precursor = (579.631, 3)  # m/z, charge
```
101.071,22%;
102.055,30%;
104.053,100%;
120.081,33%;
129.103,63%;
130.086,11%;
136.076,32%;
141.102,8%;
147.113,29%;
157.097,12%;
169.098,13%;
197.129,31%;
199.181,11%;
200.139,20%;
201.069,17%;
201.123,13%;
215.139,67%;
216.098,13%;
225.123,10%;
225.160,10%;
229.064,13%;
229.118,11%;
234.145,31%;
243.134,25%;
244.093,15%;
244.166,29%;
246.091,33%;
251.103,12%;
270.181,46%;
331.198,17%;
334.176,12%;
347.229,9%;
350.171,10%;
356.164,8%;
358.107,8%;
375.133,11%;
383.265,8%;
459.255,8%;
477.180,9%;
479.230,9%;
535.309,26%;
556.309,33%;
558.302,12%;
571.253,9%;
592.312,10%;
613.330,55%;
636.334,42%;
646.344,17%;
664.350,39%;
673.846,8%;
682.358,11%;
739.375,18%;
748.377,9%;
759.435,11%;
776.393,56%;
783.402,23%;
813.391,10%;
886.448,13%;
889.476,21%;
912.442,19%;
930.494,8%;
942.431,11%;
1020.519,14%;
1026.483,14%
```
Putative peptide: ELMNTKNELESTLSK, 0.99
Intensity explained: 39%; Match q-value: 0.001; From protein: Major antigen-like (LOC116302485, A0A6P8ILG1); Position in protein: 1173-1187; Stretches of unproven order: E1-L2, N4-K6, N7-L9, S11-T12
Peak assignments:
m/z 102.055: a1
m/z 104.053: M immonium
m/z 129.103: y1-H2O
m/z 130.086: y1-NH3
m/z 147.113: y1
m/z 215.139: a2
m/z 225.123: b2-H2O
m/z 234.145: y2
m/z 243.134: b2
m/z 347.229: y3
m/z 356.164: b3-H2O
m/z 535.309: y5
m/z 571.253: b5-H2O
m/z 646.344: y6-H2O
m/z 664.350: y6
m/z 673.846: y12-NH3²⁺
m/z 682.358: y12²⁺
m/z 813.391: b7-H2O
m/z 942.431: b8-H2O
m/z 1020.519: y9

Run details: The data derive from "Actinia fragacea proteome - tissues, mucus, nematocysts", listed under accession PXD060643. organism=Actinia fragacea. Sample conditions: extract: SDT buffer protein extract, trypsin digest. Proteolytic enzyme: trypsin. Instrument: Q Exactive HF; fragmentation: HCD.